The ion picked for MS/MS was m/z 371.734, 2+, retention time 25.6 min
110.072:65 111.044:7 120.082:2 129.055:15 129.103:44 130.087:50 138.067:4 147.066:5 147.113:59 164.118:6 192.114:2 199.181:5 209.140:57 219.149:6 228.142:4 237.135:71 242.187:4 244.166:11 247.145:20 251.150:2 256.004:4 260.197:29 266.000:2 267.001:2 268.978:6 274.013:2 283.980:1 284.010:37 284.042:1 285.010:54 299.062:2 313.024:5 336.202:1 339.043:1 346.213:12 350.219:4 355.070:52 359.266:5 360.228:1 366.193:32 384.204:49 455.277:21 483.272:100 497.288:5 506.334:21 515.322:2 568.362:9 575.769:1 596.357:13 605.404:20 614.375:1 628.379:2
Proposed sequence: HVFVIK
Conf.: fairly confident, 95%
PTMs: none
Molecular formula: C37H59N9O7
Theoretical neutral mass: 741.4537 Da
Bonds covered: 5 of 5
Neutral mass: 741.453 Da
Explained peaks:
b4: 483.272
b2: 237.135
Imm-H: 110.072
y1: 147.113
a2: 209.140
y1-NH3: 130.087
b3: 384.204
y1-H2O: 129.103
b3-H2O: 366.193
y2: 260.197
a4: 455.277
y4: 506.334
int(VF): 247.145
y5: 605.404
b5: 596.357
int(VFV): 346.213
a5: 568.362
int(VF-CO): 219.149
y3: 359.266
y2-H2O: 242.187
Imm-F: 120.082
int(FVI): 360.228

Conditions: The biological source of the sample is Homo sapiens. The peptides come from proteins digested with trypsin. Spectra were acquired by HCD fragmentation.